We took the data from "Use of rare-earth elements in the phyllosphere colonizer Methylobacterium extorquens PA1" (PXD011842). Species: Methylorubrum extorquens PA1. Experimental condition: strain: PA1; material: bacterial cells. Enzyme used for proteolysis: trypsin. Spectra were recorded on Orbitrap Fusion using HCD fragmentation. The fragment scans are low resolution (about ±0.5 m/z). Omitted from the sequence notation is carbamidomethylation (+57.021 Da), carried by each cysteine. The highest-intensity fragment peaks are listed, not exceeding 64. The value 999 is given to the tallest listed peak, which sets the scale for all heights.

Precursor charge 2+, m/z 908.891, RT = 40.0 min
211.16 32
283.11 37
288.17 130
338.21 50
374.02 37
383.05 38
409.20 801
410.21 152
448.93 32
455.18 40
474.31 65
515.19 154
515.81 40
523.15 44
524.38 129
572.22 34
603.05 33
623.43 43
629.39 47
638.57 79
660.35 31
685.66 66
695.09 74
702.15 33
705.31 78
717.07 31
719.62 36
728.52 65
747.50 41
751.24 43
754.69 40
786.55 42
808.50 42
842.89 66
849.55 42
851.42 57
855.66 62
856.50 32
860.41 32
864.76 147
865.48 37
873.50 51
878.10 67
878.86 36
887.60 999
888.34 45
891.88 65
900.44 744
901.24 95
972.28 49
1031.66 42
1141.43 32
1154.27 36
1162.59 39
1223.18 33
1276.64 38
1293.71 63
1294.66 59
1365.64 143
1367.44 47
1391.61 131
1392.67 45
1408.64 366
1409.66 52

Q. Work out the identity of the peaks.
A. y3 +YRA (409.20) | y4 +D (524.38) | y7 +AYD (873.50) | y8++ +R (515.19) | y10++ +TD (623.43) | y14++ (808.50) | b6 (572.22) | b12 (1293.71) | b13 +D (1408.64) | b15++ +YR (864.76) | b12-NH3 (1276.64) | b13-NH3 (1391.61) | y3 iso1 (410.21) | b12 iso1 (1294.66) | b13-NH3 iso1 (1392.67) | b13 iso1 (1409.66)

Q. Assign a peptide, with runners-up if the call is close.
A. {"[Carbamyl]-ASGSPETDRAYDDYRA": 0.85}

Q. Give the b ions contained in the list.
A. b6, b12, b13 and b15.

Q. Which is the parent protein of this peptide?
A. Uncharacterized protein (TK0001_4452, A0A1P8QWA0), residues 144 to 159.

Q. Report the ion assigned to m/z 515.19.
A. m/z 515.19: y8++, the last 8 residues (RAYDDYRA), charge 2+.

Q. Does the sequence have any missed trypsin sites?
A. Total missed: 2 (after R9 and R15).